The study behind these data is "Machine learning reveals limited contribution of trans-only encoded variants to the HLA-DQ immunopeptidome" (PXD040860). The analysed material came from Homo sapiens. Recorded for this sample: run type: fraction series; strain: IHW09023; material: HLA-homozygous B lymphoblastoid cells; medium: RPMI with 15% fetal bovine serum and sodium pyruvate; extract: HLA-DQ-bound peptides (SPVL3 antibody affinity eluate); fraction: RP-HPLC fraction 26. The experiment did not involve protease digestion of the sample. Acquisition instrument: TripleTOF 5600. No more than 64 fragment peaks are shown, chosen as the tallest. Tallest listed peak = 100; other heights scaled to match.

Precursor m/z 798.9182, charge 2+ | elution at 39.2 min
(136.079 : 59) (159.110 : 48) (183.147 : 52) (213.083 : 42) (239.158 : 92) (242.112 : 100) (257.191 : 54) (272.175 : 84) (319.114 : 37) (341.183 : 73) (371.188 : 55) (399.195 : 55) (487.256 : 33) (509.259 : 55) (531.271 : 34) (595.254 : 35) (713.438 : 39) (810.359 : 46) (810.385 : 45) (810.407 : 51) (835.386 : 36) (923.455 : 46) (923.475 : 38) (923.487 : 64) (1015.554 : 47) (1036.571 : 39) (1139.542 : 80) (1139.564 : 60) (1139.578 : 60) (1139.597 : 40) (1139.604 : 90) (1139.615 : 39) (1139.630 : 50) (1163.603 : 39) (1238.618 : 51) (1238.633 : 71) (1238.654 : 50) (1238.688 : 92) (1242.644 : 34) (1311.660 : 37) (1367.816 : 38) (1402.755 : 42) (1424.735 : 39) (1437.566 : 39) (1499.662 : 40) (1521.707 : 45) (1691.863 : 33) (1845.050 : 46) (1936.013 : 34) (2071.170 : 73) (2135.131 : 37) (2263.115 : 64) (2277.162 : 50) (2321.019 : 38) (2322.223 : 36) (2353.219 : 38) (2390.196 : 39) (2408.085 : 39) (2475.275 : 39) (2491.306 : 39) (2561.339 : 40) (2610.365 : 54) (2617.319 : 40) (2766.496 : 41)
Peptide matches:
#1 TASVVCLLNNFYPR (prob. 0.99)
Chemical formula: C72H113N19O20S | Matched intensity: 17% | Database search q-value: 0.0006 | Observed mass: 1595.822 Da | Order not fixed by the main ion series: T1-A2, S3-V4, N9-Y12, P13-R14
Labelled peaks:
m/z 272.175: y2
m/z 810.385: y6
m/z 923.475: y7
m/z 1036.571: y8
m/z 1139.564: y9
m/z 1238.633: y10
m/z 1424.735: y12
m/z 242.112: b3-H2O
m/z 341.183: b4-H2O